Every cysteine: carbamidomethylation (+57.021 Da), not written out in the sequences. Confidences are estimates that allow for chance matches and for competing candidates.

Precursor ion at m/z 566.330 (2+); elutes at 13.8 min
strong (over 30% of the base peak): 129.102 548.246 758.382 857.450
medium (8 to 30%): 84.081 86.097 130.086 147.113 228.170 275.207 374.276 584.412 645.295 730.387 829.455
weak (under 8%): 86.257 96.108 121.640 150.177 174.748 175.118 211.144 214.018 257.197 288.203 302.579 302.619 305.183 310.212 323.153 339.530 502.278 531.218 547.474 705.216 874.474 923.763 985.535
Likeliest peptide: RFEDPIVKK
Match confidence: 99%
PTMs: none
Elemental formula: C52H86N14O14
Theoretical neutral mass: 1130.6448 Da
Protein match: Endoplasmic reticulum chaperone BIP (ASPBRDRAFT_42852, A0A1L9UIM5)
Residues: 80-88
Protein's organism: Aspergillus brasiliensis
Peak identities: 147.113 is y1; 275.207 is y2; 374.276 is y3; 584.412 is y5; 548.246 is b4; 645.295 is b5; 323.153 is b5²⁺; 758.382 is b6; 857.450 is b7; 129.102 is y1-H2O; 130.086 is y1-NH3; 257.197 is y2-H2O; 531.218 is b4-NH3; 730.387 is a6; 829.455 is a7; 211.144 is internal-PI; 228.170 is internal-VK; 310.212 is internal-PIV; 84.081 is immonium K-NH3; 86.097 is immonium L/I

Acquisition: Sample: Aspergillus brasiliensis CBS 101740. Conditions of this sample: strain: CBS 101740; material: conidia; treatment: untreated control; dose: 0 J/cm2. Peptides were generated by digestion with trypsin. Which instrument? Q Exactive HF.